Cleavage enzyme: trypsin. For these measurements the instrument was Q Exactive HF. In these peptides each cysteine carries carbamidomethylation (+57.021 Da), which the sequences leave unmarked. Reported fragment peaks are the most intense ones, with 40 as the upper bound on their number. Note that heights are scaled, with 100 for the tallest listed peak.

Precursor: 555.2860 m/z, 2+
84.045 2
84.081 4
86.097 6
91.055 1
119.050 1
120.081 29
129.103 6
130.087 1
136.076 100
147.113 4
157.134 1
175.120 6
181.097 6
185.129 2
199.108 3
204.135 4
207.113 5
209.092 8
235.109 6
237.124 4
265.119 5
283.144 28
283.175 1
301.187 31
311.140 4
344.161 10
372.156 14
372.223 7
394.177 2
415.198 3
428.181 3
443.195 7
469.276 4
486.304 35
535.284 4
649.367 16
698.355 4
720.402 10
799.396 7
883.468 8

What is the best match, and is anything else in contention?
1) EPYAYPTLR (prob. 0.99)

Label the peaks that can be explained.
84.05 → imm. E-H2O
86.10 → imm. L/I
136.08 → imm. Y
175.12 → y1
199.11 → a2
207.11 → int(YA-CO)
209.09 → b2-H2O
235.11 → int(YA)
372.16 → b3-H2O
372.22 → y3-NH3
443.20 → b4-H2O
469.28 → y4-NH3
486.30 → y4
649.37 → y5
720.40 → y6
883.47 → y7
Probably co-isolated: YFTYYAPGK (2+, m/z 555.27): y1 147.11, y2 204.14, y3 301.19, b2 311.14, y5 535.28, y6 698.36, y7 799.40